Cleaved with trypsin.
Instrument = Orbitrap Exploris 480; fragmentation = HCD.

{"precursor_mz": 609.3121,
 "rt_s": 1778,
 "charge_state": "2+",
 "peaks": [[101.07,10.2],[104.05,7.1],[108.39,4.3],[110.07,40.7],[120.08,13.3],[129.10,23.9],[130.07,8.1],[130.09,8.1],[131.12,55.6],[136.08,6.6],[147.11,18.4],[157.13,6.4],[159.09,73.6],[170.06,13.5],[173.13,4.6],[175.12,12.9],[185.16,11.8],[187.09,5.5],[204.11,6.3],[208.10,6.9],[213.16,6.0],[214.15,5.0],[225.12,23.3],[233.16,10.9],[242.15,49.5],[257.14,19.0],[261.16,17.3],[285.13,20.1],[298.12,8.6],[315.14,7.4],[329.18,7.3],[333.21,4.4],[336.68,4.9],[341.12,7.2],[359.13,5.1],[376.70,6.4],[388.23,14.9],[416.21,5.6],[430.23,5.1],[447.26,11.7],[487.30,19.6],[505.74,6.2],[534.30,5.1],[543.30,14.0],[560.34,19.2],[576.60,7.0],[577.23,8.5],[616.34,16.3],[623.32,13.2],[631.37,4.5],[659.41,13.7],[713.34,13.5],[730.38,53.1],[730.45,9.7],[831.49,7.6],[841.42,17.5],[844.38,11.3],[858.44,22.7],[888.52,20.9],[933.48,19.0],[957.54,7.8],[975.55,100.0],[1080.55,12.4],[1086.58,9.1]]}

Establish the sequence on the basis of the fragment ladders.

The precursor, m/z 609.3121 with charge state 2+, has neutral mass 1216.610 Da.

For the y series, read from the C-terminus and start from water plus a proton (19.018):
y1 147.11: +128.09 = K
y2 261.16: +114.05 = N
y(n) 933.48: +672.32 = a gap that this step does not resolve
y(n) 1080.55: +147.07 = F
Between the last y ion and the whole peptide (MH+): 137.07 = H

b fragments, read from the N-terminus, starting with one proton (1.007):
b2 285.13: +284.12 = maybe F + H; order not shown
b(n) 713.34: +428.21 = a gap that this step does not resolve
b(n) 844.38: +131.04 = M
Interval from the last b ion to the full peptide (MH+ less H2O): 355.23 = a gap that this step does not resolve

b 844.38 plus y 261.16 differs from the neutral mass plus two protons by 113.08 = L/I

Putting the steps together: HF[428.21 Da]MLNK. This is not a full sequence. I and L are not distinguished.

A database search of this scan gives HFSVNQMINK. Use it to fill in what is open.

- SVNQ: calculated 428.202, observed 428.21
Calculated mass 1216.602 Da; observed 1216.610 Da.

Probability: 90%
Explained peaks: 101.07: Imm-Q | 104.05: Imm-M | 110.07: Imm-H | 120.08: Imm-F | 129.10: y1-H2O | 130.09: y1-NH3 | 147.11: y1 | 257.14: a2 | 261.16: y2 | 285.13: b2 | 713.34: b6 | 844.38: b7 | 933.48: y8 | 1080.55: y9
Another precursor seems to contribute: GDWQNEVNVR, 2+, precursor 608.79. Ions: 175.12: y1 | 359.13: b3 | 388.23: y3 | 487.30: y4 | 616.34: y5 | 730.38: y6 | 858.44: y7